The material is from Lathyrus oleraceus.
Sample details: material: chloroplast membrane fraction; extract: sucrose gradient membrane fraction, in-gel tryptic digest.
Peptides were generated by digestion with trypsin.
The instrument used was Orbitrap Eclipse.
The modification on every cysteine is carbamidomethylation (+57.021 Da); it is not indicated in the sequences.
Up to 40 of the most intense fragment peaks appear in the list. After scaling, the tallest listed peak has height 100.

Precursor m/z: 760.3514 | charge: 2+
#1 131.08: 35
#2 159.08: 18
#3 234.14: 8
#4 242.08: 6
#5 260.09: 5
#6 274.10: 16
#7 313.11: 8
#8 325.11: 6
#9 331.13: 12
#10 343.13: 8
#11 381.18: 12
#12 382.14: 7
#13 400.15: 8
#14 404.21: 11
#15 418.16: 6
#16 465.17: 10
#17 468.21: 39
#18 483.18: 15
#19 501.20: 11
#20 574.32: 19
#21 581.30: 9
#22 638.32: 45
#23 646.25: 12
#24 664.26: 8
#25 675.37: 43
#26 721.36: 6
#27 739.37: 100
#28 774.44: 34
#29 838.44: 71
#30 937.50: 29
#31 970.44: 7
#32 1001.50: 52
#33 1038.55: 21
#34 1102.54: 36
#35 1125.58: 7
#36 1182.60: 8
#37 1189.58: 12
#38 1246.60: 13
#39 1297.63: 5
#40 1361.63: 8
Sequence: SADGSTYVTGLSM(ox)SK [near certain, 99%]
Mods: oxidation on M13 | Calculated monoisotopic mass: 1518.6872 Da | Error: +0.7 ppm | Backbone bonds with an ion: 12 of 14 | Order taken from the database: S1-A2, S14-K15
Peak identities:
#1 131.08: 35 [a2]
#2 159.08: 18 [b2]
#3 234.14: 8 [y2]
#4 242.08: 6 [int DGS-H2O]
#5 260.09: 5 [int DGS]
#6 274.10: 16 [b3]
#7 313.11: 8 [b4-H2O]
#8 325.11: 6 [?]
#9 331.13: 12 [b4]
#10 343.13: 8 [?]
#11 381.18: 12 [y3]
#12 382.14: 7 [?]
#13 400.15: 8 [b5-H2O]
#14 404.21: 11 [y4-CH4SO]
#15 418.16: 6 [b5]
#16 465.17: 10 [?]
#17 468.21: 39 [y4]
#18 483.18: 15 [?]
#19 501.20: 11 [b6-H2O]
#20 574.32: 19 [y6-CH4SO]
#21 581.30: 9 [y5]
#22 638.32: 45 [y6]
#23 646.25: 12 [?]
#24 664.26: 8 [b7-H2O]
#25 675.37: 43 [y7-CH4SO]
#26 721.36: 6 [y7-H2O]
#27 739.37: 100 [y7]
#28 774.44: 34 [y8-CH4SO]
#29 838.44: 71 [y8]
#30 937.50: 29 [y9-CH4SO]
#31 970.44: 7 [?]
#32 1001.50: 52 [y9]
#33 1038.55: 21 [y10-CH4SO]
#34 1102.54: 36 [y10]
#35 1125.58: 7 [y11-CH4SO]
#36 1182.60: 8 [y12-CH4SO]
#37 1189.58: 12 [y11]
#38 1246.60: 13 [y12]
#39 1297.63: 5 [y13-CH4SO]
#40 1361.63: 8 [y13]